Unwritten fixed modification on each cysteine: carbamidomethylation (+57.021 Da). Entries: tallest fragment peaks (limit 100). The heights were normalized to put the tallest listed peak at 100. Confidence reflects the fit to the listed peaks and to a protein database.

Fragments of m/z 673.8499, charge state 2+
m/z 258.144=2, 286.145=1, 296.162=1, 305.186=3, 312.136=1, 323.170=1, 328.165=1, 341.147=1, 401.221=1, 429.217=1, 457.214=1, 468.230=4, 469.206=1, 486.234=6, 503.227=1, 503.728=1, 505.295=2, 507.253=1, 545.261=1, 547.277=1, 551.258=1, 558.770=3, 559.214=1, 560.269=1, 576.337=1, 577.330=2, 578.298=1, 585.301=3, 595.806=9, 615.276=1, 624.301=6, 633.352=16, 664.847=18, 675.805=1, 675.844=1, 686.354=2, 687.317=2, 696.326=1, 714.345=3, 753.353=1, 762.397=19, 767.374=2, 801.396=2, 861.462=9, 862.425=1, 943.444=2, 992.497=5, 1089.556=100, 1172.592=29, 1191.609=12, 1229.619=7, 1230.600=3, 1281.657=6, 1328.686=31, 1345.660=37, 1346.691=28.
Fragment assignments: {"305.186": "y3", "505.295": "y5", "576.337": "y6", "633.352": "y7", "762.397": "y8", "861.462": "y9", "992.497": "y10", "1089.556": "y11", "595.806": "y12++", "258.144": "b3", "486.234": "b5", "585.301": "b6", "714.345": "b7", "943.444": "b10", "1172.592": "y12-H2O", "1229.619": "y13-H2O", "1230.600": "y13-NH3", "468.230": "b5-H2O", "696.326": "b7-H2O", "753.353": "b8-H2O", "686.354": "a7", "664.847": "precursor-H2O++", "1346.691": "precursor", "328.165": "int(PMV)", "429.217": "int(TPMV)"}
Call: VGTPMVEGATVSAK (almost certain, 99%)
Precursor mass error: -4.4 ppm; From protein: Large ribosomal subunit protein bL21 (rplU, B2UNV2); Residues: 51-64; Protein's organism: Akkermansia muciniphila; Observed mass: 1345.685 Da; Specificity: one end was not made by the enzyme; Stretches of unproven order: V1-G2, S12-K14

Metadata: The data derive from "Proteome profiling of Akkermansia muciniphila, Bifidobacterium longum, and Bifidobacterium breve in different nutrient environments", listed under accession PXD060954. The sample comes from Akkermansia muciniphila ATCC BAA-835. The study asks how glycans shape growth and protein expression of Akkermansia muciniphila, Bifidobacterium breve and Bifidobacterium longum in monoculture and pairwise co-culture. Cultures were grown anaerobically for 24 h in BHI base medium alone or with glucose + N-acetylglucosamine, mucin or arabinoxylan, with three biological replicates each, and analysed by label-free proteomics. Recorded for this sample: strain: ATCC BAA-835; treatment: monoculture; medium: BHI base medium; material: cell pellet; time: 24 h. Proteins were digested with trypsin. MS used: timsTOF Pro.